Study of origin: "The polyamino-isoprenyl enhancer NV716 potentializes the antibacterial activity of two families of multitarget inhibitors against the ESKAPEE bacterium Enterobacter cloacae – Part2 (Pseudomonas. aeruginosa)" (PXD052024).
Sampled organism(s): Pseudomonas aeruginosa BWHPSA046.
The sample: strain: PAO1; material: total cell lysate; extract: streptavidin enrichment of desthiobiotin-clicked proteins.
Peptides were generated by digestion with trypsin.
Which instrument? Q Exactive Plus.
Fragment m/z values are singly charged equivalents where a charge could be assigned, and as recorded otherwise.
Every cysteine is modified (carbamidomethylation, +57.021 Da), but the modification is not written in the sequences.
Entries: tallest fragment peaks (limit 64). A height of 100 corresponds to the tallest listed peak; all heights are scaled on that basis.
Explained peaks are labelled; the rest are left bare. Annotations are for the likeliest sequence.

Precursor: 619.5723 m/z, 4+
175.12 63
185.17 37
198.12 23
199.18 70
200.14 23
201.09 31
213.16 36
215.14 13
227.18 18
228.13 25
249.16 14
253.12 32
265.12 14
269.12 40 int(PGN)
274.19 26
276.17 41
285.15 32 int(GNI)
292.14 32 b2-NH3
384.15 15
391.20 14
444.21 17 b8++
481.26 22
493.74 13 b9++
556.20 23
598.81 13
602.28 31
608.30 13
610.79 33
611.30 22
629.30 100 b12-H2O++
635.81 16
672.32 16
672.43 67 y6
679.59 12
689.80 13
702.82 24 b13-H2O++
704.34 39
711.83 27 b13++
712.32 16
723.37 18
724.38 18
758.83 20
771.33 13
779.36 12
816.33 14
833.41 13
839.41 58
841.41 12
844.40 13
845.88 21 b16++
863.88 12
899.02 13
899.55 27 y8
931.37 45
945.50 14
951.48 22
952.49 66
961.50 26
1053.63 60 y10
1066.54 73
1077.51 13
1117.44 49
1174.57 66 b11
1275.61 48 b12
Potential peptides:
  K(carb)HASEPGHVSTTM(ox)PGNIVDVLVK (25%)
  (carb)-KHASEPGHVSTTM(ox)PGNIVDVLVK (5%)
The peaks do not settle the modification site.